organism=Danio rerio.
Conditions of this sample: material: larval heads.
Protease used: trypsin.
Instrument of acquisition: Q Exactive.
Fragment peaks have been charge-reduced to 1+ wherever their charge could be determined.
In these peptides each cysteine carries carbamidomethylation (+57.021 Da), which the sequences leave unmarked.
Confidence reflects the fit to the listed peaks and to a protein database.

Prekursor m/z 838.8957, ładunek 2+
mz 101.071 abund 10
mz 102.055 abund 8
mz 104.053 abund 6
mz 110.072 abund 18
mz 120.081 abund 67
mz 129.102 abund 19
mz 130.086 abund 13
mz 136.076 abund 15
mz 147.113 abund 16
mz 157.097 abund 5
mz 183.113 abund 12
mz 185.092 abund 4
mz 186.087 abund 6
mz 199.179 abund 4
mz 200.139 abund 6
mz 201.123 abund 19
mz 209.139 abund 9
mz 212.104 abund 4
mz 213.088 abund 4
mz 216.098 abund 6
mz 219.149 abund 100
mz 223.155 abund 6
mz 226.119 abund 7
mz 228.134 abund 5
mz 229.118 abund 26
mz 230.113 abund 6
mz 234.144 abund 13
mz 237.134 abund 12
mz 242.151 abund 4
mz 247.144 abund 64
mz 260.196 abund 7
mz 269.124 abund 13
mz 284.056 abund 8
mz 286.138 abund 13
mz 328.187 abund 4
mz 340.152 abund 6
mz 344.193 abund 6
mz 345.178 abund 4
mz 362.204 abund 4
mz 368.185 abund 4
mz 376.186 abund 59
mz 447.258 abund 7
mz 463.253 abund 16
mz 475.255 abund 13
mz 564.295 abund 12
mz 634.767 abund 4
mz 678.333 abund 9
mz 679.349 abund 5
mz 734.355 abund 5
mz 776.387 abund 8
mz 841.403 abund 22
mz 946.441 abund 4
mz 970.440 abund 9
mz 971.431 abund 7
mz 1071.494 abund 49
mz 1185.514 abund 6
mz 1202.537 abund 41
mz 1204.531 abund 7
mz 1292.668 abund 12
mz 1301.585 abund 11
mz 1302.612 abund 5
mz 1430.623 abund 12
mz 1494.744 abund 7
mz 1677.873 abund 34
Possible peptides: {"FVEVMTEYNTTQSK": 0.99}
Formula: C73H113N17O26S | Calculated monoisotopic mass: 1675.7763 Da | Explained intensity: 73% | Protein match: Syntaxin-1B (stx1b, Q9I9P6) | Position in protein: 126-139 | Order taken from the database: F1-V2
Labelled peaks: 219.149: a2+, 120.081: immonium F, 247.144: b2+, 376.186: b3+, 1071.494: y9+, 1202.537: y10+, 229.118: VE internal, 841.403: y7+, 201.123: VE-CO internal, 129.102: y1-H2O+, 147.113: y1+, 463.253: y4+, 136.076: immonium Y, 475.255: b4+, 130.086: y1-NH3+, 234.144: y2+, 1430.623: y12+, 564.295: y5+, 1301.585: y11+, 101.071: immonium Q, 678.333: y6+, 970.440: y8+, 102.055: immonium E, 447.258: a4+, 1185.514: y10-NH3+, 104.053: immonium M, 230.113: TQ internal, 216.098: NT internal, 344.193: y3-H2O+, 328.187: VEV internal, 345.178: y3-NH3+, 362.204: y3+, 212.104: TQ-H2O internal